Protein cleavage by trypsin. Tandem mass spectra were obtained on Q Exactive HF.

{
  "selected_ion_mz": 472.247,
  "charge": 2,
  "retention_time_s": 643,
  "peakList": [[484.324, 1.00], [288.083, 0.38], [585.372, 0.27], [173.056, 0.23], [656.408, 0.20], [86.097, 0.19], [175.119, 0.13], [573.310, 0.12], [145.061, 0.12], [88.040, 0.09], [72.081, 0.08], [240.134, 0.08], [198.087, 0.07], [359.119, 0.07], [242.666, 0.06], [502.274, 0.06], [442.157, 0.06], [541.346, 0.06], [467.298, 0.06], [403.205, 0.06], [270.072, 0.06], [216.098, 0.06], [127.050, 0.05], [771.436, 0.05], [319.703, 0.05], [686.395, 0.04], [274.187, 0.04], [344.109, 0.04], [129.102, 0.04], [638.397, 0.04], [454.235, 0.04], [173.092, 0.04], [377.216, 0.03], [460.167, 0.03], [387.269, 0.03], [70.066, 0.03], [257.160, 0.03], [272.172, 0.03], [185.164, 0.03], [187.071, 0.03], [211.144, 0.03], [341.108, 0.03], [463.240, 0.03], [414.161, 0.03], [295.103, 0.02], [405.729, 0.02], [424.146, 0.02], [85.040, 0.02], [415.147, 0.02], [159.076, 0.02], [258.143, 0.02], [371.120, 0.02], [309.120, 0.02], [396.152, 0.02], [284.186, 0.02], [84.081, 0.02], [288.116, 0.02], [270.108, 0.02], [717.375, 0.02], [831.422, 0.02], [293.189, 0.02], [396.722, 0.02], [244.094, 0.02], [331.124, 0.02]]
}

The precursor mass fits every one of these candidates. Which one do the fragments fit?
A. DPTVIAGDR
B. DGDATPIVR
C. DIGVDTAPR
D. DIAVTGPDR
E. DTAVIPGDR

Option: B; peptide: DGDATPIVR.

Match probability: 99%
Interpreted peaks: 70.066 imm(P); 72.081 imm(V); 86.097 imm(L/I); 88.040 a1; 145.061 a2; 159.076 int(DA-CO); 173.056 b2; 173.092 int(AT); 175.119 y1; 187.071 int(DA); 211.144 int(PI); 242.666 y4++; 244.094 int(GDA); 257.160 y2-NH3; 270.072 b3-H2O; 270.108 int(DAT-H2O); 274.187 y2; 284.186 y5-H2O++; 288.083 b3; 288.116 int(DAT); 293.189 y5++; 319.703 y6-H2O++; 331.124 a4; 341.108 b4-H2O; 359.119 b4; 377.216 y7-H2O++; 387.269 y3; 405.729 y8-H2O++; 442.157 b5-H2O; 460.167 b5; 463.240 prec-H2O++; 467.298 y4-NH3; 484.324 y4; 585.372 y5; 638.397 y6-H2O; 656.408 y6; 771.436 y7